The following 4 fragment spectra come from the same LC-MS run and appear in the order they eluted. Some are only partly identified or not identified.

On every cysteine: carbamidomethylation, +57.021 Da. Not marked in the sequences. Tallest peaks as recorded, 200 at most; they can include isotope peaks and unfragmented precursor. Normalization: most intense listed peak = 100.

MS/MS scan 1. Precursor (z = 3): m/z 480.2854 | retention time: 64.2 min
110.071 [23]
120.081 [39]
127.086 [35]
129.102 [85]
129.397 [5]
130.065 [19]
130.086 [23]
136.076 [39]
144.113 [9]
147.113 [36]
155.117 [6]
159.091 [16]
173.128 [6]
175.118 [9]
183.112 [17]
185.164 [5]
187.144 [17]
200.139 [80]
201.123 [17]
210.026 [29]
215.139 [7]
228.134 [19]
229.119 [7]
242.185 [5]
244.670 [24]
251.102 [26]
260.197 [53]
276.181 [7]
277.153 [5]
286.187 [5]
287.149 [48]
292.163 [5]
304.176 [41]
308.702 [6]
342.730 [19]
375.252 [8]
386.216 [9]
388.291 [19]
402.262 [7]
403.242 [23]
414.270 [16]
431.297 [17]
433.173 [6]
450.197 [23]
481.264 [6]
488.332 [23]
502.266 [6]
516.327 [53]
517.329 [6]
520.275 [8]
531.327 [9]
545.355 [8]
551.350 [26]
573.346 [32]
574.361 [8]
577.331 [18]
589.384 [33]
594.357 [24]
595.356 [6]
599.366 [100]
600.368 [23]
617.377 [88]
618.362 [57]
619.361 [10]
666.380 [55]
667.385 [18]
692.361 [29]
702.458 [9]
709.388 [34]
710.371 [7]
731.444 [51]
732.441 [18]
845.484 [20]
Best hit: FRVLTIDYK[Carbamyl]LK
Assignment confidence: 90%
Matched intensity: 57%
Identified fragments:
147.113  y(1)+
260.197  y(2)+
431.297  y(3)+
594.357  y(4)+
709.388  y(5)+
304.176  b(2)+
403.242  b(3)+
516.327  b(4)+
617.377  b(5)+
845.484  b(7)+
129.102  y(1)-H2O+
130.086  y(1)-NH3+
242.185  y(2)-H2O+
414.270  y(3)-NH3+
577.331  y(4)-NH3+
692.361  y(5)-NH3+
287.149  b(2)-NH3+
386.216  b(3)-NH3+
599.366  b(5)-H2O+
276.181  a(2)+
375.252  a(3)+
488.332  a(4)+
589.384  a(5)+
187.144  internal LT-CO
201.123  internal ID-CO
215.139  internal LT
229.119  internal ID
450.197  internal DYK[Carbamyl]
120.081  F immonium
136.076  Y immonium
517.329  b(4)+ isotope
595.356  y(4)+ isotope
600.368  b(5)-H2O+ isotope

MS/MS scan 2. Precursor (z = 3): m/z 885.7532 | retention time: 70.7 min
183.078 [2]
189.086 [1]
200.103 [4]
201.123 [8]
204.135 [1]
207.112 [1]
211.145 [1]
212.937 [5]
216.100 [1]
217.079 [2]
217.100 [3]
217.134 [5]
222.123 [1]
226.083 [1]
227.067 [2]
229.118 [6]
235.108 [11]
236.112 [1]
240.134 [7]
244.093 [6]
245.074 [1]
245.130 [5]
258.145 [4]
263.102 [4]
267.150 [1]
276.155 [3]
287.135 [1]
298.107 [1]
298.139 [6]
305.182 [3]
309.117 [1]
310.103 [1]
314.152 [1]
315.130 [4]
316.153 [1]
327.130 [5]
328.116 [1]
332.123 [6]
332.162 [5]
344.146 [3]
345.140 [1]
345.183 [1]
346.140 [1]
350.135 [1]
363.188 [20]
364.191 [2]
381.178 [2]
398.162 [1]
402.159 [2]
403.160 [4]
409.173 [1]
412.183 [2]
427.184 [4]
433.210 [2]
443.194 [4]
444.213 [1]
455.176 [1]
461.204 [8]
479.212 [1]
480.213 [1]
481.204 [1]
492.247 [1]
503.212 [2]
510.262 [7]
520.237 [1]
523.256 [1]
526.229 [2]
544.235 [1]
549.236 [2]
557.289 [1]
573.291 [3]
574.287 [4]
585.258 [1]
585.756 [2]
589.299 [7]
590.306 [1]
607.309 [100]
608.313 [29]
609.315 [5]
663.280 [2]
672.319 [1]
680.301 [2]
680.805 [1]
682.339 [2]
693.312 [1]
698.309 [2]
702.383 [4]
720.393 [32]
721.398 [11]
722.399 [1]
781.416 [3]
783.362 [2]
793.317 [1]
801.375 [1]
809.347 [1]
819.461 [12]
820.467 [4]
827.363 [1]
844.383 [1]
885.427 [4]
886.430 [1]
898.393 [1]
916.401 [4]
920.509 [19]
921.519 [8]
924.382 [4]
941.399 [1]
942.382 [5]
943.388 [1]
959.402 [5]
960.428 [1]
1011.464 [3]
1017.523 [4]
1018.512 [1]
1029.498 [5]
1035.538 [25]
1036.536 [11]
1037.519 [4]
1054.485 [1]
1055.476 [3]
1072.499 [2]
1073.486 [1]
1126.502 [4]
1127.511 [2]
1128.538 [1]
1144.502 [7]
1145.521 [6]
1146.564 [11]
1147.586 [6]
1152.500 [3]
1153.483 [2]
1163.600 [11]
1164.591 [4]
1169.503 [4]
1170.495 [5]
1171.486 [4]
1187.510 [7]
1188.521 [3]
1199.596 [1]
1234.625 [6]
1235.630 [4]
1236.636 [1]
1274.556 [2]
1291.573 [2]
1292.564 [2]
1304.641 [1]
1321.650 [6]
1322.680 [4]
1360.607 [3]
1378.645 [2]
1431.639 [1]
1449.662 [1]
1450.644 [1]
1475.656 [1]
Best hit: EKGDNK[Carbamyl]EDIDFSAQDTVLPFSEK
Assignment confidence: 90%
Matched intensity: 76%
Species: Dreissena polymorpha
Identified fragments:
276.155  y(2)+
363.188  y(3)+
510.262  y(4)+
607.309  y(5)+
720.393  y(6)+
819.461  y(7)+
920.509  y(8)+
1035.538  y(9)+
1163.600  y(10)+
1234.625  y(11)+
1321.650  y(12)+
258.145  b(2)+
544.235  b(5)+
844.383  b(7)+
959.402  b(8)+
1072.499  b(9)+
1187.510  b(10)+
1073.486  b(19)++
345.183  y(3)-H2O+
492.247  y(4)-H2O+
589.299  y(5)-H2O+
702.383  y(6)-H2O+
1017.523  y(9)-H2O+
1018.512  y(9)-NH3+
1146.564  y(10)-NH3+
573.291  y(10)-H2O++
1304.641  y(12)-NH3+
240.134  b(2)-H2O+
298.139  b(3)-NH3+
412.183  b(4)-H2O+
526.229  b(5)-H2O+
698.309  b(6)-NH3+
827.363  b(7)-NH3+
941.399  b(8)-H2O+
942.382  b(8)-NH3+
1054.485  b(9)-H2O+
1055.476  b(9)-NH3+
1169.503  b(10)-H2O+
1170.495  b(10)-NH3+
585.258  b(10)-H2O++
585.756  b(10)-NH3++
1475.656  b(13)-NH3+
200.103  internal AQ
201.123  internal TV
207.112  internal FS-CO
211.145  internal LP
216.100  internal QD-CO
217.134  internal PF-CO
229.118  internal DI
235.108  internal FS
244.093  internal QD
245.130  internal PF
263.102  internal DF
287.135  internal SAQ
314.152  internal PFS-H2O
315.130  internal AQD
316.153  internal DTV
327.130  internal QDT-H2O
332.123  internal DFS-H2O
332.162  internal PFS
344.146  internal DID
345.140  internal QDT
350.135  internal DFS
402.159  internal SAQD
461.204  internal PFSE
236.112  internal FS isotope
364.191  y(3)+ isotope
590.306  y(5)-H2O+ isotope
608.313  y(5)+ isotope
609.315  y(5)+ 2nd isotope
721.398  y(6)+ isotope
722.399  y(6)+ 2nd isotope
820.467  y(7)+ isotope
921.519  y(8)+ isotope
943.388  b(8)-NH3+ isotope
1036.536  y(9)+ isotope
1188.521  b(10)+ isotope
1235.630  y(11)+ isotope
1236.636  y(11)+ 2nd isotope

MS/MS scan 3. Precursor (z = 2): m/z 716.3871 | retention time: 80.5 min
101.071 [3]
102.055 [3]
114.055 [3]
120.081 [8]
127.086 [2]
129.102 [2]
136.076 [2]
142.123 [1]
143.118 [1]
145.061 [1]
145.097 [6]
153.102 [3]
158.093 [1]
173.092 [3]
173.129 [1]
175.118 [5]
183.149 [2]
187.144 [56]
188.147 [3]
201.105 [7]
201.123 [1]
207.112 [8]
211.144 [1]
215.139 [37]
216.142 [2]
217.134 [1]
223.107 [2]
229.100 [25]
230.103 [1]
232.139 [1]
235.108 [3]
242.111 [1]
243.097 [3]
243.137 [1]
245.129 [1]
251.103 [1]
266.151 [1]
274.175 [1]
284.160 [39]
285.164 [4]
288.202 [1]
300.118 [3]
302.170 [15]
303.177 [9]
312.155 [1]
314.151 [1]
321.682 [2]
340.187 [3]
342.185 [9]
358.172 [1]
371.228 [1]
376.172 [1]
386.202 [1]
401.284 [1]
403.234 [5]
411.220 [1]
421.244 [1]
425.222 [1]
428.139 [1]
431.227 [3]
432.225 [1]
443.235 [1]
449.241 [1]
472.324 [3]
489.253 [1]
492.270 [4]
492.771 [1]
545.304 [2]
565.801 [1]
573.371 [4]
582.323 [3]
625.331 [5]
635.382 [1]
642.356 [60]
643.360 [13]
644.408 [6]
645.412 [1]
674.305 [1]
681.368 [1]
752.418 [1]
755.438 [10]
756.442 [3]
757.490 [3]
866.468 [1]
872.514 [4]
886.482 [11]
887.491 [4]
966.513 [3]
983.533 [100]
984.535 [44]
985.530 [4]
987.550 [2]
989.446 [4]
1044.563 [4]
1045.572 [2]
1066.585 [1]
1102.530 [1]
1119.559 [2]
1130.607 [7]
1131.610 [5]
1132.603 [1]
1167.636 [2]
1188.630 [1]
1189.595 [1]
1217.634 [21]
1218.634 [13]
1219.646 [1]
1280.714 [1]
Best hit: TLSFPMIPLEAGR
Assignment confidence: 75%
Identified fragments:
175.118  y(1)+
232.139  y(2)+
432.225  y(4)+
545.304  y(5)+
642.356  y(6)+
321.682  y(6)++
755.438  y(7)+
886.482  y(8)+
983.533  y(9)+
492.270  y(9)++
1130.607  y(10)+
565.801  y(10)++
1217.634  y(11)+
215.139  b(2)+
302.170  b(3)+
449.241  b(4)+
158.093  y(1)-NH3+
285.164  y(3)-H2O+
625.331  y(6)-NH3+
966.513  y(9)-NH3+
284.160  b(3)-H2O+
431.227  b(4)-H2O+
187.144  a(2)+
274.175  a(3)+
421.244  a(4)+
173.129  internal LS-CO
183.149  internal IP-CO
201.105  internal PM-CO
201.123  internal LS
207.112  internal SF-CO
211.144  internal IP
217.134  internal FP-CO
229.100  internal PM
235.108  internal SF
245.129  internal FP
340.187  internal PLE
342.185  internal PMI
376.172  internal FPM
411.220  internal PLEA
489.253  internal FPMI
681.368  internal PMIPLE
102.055  E immonium
120.081  F immonium
188.147  a(2)+ isotope
216.142  b(2)+ isotope
230.103  internal PM isotope
492.771  y(9)++ isotope
643.360  y(6)+ isotope
756.442  y(7)+ isotope
887.491  y(8)+ isotope
984.535  y(9)+ isotope
985.530  y(9)+ 2nd isotope
1131.610  y(10)+ isotope
1218.634  y(11)+ isotope
1219.646  y(11)+ 2nd isotope

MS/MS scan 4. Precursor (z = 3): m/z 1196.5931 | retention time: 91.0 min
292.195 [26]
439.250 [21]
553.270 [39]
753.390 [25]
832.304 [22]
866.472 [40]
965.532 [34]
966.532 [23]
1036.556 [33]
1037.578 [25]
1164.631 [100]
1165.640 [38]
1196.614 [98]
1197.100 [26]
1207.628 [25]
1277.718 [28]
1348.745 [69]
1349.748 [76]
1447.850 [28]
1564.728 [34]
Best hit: EKMTQIM[Oxidation]FETFNCPAMYVAIQAVLSLYASGR isolated at M+2
Assignment confidence: 35%
Other possibilities: EKM[Oxidation]TQIMFETFNCPAMYVAIQAVLSLYASGR isolated at M+2 (25%); EKMTQIMFETFNCPAM[Oxidation]YVAIQAVLSLYASGR isolated at M+2 (25%)
The peaks do not settle the modification site.
Identified fragments for the first candidate:
553.270  y(5)+
753.390  y(7)+
866.472  y(8)+
965.532  y(9)+
1036.556  y(10)+
1164.631  y(11)+
1277.718  y(12)+
1348.745  y(13)+
1447.850  y(14)+
966.532  y(9)+ isotope
1165.640  y(11)+ isotope
1349.748  y(13)+ isotope

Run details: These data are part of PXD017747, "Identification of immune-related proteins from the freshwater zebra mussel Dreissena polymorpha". Biological source: Dreissena polymorpha. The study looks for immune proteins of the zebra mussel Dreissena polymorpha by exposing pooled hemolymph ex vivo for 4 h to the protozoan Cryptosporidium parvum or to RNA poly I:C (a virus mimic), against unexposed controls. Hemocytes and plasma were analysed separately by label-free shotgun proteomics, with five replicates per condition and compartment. Proteins were proteolysed with trypsin. MS used: Q Exactive HF.